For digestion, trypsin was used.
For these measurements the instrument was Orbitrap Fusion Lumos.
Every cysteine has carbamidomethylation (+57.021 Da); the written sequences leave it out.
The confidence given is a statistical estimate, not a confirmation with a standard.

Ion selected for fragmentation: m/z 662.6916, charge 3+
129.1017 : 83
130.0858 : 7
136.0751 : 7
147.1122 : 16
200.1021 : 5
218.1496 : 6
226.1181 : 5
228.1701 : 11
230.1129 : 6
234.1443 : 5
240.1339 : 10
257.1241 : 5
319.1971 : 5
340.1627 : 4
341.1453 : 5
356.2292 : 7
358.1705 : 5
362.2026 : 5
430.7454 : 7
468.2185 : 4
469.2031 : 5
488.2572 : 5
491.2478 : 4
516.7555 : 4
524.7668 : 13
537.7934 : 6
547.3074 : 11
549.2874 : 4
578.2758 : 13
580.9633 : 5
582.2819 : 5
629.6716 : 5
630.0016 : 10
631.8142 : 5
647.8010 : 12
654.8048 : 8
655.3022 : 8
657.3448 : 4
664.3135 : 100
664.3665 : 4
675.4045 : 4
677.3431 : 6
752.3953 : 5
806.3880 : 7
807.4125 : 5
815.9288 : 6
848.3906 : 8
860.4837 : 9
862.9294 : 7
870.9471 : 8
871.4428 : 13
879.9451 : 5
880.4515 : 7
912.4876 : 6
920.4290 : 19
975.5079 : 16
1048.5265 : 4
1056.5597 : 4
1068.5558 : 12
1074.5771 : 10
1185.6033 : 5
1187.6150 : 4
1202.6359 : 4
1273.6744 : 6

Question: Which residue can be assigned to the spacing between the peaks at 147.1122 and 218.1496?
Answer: A residue mass of 71.0371, that of alanine (A), matches the observed gap of 71.0374.

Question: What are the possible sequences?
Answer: VKQQTQAQVDNAKVETAK (near certain, 99%)

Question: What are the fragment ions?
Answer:
mz,ion
129.1017,y1-H2O
130.0858,y1-NH3
147.1122,y1
218.1496,y2
228.1701,b2
319.1971,y3
340.1627,int(QQT-H2O)
356.2292,b3
358.1705,int(QQT)
430.7454,y8^2
488.2572,y9^2
537.7934,y10^2
547.3074,y5
629.6716,y17^3
630.0016,y17^3 13C
675.4045,y6
807.4125,y15-NH3^2
815.9288,y15^2
860.4837,y8
870.9471,y16-H2O^2
871.4428,y16-NH3^2
879.9451,y16^2
880.4515,y16^2 13C
912.4876,b8
975.5079,y9
1056.5597,y10-H2O
1074.5771,y10
1185.6033,y11-NH3
1202.6359,y11
1273.6744,y12